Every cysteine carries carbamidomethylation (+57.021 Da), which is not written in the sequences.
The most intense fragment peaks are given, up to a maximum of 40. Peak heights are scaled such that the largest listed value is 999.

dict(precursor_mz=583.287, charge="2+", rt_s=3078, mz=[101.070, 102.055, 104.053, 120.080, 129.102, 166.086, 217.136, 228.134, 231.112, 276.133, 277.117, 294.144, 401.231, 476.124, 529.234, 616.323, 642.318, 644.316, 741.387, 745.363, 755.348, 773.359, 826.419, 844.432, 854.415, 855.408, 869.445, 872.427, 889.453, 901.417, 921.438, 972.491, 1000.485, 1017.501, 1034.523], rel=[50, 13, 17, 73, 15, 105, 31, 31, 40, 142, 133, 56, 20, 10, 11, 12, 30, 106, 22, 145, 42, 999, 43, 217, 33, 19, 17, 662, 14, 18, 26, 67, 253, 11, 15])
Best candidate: MLRNEEVQF
Match confidence: 0.99
Next best: -
Elemental formula: C50H80N14O16S
Share of listed intensity explained: 94%
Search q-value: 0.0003
From protein: Ribosomal oxygenase 1 (RIOX1, Q9H6W3)
Neutral mass: 1164.559 Da
Annotated peaks: 166.086 is y1, 294.144 is y2, 921.438 is y7, 1034.523 is y8, 401.231 is b3, 644.316 is b5, 773.359 is b6, 872.427 is b7, 1000.485 is b8, 276.133 is y2-H2O, 277.117 is y2-NH3, 1017.501 is y8-NH3, 755.348 is b6-H2O, 854.415 is b7-H2O, 855.408 is b7-NH3, 217.136 is a2, 616.323 is a5, 745.363 is a6, 844.432 is a7, 972.491 is a8, 228.134 is VQ internal, 529.234 is RNEE internal, 101.070 is immonium Q, 102.055 is immonium E, 104.053 is immonium M, 120.080 is immonium F

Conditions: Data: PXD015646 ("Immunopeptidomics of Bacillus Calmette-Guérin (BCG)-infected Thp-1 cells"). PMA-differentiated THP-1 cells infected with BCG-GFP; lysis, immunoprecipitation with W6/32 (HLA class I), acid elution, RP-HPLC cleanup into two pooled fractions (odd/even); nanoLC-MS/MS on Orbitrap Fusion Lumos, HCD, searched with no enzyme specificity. The sample: organism: Homo sapiens infected with Mycobacterium bovis BCG; strain: THP-1; material: macrophage-like cells (PMA-differentiated); treatment: infection with BCG-GFP; extract: HLA class I-bound peptides (W6/32 immunoprecipitation); fraction: pooled odd HPLC fractions. Which protease was used? None; the peptides were measured undigested. Analysis was carried out on Orbitrap Fusion Lumos.